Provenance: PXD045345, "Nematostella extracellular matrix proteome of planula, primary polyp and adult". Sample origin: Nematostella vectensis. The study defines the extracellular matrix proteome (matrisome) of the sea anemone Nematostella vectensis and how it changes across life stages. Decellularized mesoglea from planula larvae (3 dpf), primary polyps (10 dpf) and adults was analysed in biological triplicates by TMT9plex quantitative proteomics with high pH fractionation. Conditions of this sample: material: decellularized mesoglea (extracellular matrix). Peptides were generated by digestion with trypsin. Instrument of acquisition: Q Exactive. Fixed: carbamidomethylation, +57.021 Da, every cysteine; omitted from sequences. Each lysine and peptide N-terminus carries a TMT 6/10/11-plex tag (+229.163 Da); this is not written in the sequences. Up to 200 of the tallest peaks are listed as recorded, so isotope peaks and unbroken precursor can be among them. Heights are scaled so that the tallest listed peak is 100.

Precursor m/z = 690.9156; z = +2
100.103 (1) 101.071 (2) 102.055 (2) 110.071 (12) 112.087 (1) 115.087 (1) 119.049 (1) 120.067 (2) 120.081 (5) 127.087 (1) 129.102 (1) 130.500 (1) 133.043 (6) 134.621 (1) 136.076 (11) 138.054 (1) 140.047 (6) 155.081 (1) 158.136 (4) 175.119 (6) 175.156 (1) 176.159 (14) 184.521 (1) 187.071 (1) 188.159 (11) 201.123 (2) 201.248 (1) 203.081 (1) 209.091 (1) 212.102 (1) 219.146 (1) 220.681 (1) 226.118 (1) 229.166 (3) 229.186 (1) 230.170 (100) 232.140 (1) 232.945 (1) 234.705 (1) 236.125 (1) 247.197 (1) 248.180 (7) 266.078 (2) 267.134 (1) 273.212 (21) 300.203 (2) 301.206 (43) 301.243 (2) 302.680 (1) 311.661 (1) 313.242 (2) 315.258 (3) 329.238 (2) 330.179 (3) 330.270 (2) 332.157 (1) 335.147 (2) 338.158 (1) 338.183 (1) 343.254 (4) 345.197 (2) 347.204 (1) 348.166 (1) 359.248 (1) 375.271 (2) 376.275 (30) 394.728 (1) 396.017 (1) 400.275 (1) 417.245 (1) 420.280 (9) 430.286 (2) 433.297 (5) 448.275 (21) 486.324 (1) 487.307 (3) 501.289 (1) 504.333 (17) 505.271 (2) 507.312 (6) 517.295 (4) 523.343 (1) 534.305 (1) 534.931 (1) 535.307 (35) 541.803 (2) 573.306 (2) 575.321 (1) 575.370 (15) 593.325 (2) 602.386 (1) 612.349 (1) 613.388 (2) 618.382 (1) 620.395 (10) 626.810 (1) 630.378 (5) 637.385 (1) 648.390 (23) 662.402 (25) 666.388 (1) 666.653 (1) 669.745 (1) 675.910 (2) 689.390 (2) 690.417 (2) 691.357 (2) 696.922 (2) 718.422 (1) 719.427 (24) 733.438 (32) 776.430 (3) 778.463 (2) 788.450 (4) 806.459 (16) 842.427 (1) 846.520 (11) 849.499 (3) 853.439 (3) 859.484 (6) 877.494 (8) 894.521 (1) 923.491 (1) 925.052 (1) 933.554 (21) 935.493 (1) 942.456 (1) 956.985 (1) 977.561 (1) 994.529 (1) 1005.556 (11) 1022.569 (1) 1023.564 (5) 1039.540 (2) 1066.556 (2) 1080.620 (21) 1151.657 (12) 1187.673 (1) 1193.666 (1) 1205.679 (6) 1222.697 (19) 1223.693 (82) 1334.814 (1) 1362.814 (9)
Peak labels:
y1	376.275
y2	504.333
y3	575.370
y4	662.402
y5	733.438
y6	846.520
y7	933.554
y8	1080.620
b1	301.206
b2	448.275
b3	535.307
b4	648.390
b5	719.427
b6	806.459
b7	877.494
b8	1005.556
y1-NH3	359.248
y2-H2O	486.324
y2-NH3	487.307
b3-H2O	517.295
b4-H2O	630.378
b6-H2O	788.450
b7-H2O	859.484
a1	273.212
a2	420.280
a3	507.312
a4	620.395
a6	778.463
a7	849.499
a8	977.561
int(SI)	201.123
imm Q	101.071
imm F	120.081
intact tag	230.170
Peptide: AFSIASAQK
How sure: 0.99
Elemental formula: C57[13C]8H107N13[15N]2O17
Theoretical neutral mass: 1379.8178 Da
Backbone bonds with an ion: 8 of 8
From protein: NADPH-dependent diflavin oxidoreductase 1 (NEMVEDRAFT_v1g139188, A7SZI6)
Measured neutral mass: 1379.817 Da
Order not shown by the fragments: none